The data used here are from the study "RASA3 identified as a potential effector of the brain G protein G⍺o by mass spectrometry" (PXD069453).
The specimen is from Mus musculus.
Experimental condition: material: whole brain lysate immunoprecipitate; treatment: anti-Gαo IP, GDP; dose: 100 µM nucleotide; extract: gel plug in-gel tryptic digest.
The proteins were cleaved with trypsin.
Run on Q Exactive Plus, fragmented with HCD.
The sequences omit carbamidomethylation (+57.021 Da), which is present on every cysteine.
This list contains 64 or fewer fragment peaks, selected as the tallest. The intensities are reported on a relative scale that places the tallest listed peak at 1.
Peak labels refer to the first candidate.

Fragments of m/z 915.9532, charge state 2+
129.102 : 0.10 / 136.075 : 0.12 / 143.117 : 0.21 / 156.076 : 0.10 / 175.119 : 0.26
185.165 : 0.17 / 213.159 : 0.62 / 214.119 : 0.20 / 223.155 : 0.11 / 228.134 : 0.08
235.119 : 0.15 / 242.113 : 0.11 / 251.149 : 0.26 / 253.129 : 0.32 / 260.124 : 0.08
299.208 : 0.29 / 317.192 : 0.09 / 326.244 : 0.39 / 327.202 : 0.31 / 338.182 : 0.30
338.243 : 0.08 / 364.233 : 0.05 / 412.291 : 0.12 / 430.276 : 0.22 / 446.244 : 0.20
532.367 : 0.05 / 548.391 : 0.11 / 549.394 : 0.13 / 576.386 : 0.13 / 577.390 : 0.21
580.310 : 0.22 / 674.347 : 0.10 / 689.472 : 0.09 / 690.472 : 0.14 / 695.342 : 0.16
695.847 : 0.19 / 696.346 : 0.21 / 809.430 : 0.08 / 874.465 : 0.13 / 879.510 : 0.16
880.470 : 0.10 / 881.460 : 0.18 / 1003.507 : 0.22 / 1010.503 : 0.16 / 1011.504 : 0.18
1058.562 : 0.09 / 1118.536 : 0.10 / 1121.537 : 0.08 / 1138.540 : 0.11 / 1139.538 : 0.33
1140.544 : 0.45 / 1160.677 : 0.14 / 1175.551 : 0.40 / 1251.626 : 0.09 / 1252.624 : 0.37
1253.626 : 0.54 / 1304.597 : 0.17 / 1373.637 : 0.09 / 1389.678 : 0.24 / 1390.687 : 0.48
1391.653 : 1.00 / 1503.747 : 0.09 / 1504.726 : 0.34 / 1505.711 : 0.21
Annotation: 175.119 (y(1) +R) | 317.192 (y(3) +AA) | 430.276 (y(4) +I) | 674.347 (y(6) +ED) | 874.465 (y(8) +TV) | 1003.507 (y(9) +E) | 1118.536 (y(10) +N[Deamidated]) | 1175.551 (y(11) +G) | 1304.597 (y(12) +E) | 1504.726 (y(14) +IS) | 214.119 (b(3) +GVG) | 327.202 (b(4) +I) | 1373.637 (y(13)-H2O) | 1140.544 (b(12)-NH3) | 129.102 (a(2)) | 299.208 (a(4))
Peptide matches: {"GVGIISEGN[Deamidated]ETVEDIAAR": 0.99}
Mods: deamidation on N9
Elemental formula: C76H127N21O31
Monoisotopic mass: 1829.9007 Da
Error: -4.8 ppm
Cleavages seen: 11 of 17
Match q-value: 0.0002
Precursor neutral mass: 1829.892 Da
Order taken from the database: G1-G3, I5-S6, T11-V12, E13-D14